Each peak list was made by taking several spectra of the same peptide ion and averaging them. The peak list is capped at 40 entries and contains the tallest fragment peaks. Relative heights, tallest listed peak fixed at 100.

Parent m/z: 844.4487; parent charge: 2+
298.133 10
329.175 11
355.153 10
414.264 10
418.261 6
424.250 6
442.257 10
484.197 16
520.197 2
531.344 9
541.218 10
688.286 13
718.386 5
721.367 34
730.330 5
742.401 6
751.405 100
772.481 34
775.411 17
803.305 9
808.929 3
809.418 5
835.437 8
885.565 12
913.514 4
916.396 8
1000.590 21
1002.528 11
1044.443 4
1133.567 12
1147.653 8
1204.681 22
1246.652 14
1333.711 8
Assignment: ADPAEGFDIGAILSIAK (prob. 99%)
Mods: none; Molecular formula: C76H122N18O25; Backbone bonds with an ion: 11 of 16; Residues the ladder does not order: P3-A4, G10-A11, S14-K17
Ion assignments:
298.133,int PAE
355.153,b4
418.261,y4
484.197,b5
531.344,y5
541.218,b6
688.286,b7
742.401,y15-H2O++
751.405,y15++
772.481,y8
803.305,b8
808.929,y16++
809.418,y16++ iso1
835.437,precursor-H2O++
885.565,y9
916.396,b9
1000.590,y10
1044.443,b11
1147.653,y11
1204.681,y12
1333.711,y13

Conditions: The sample derives from Zea mays. How were the ions fragmented? By CID.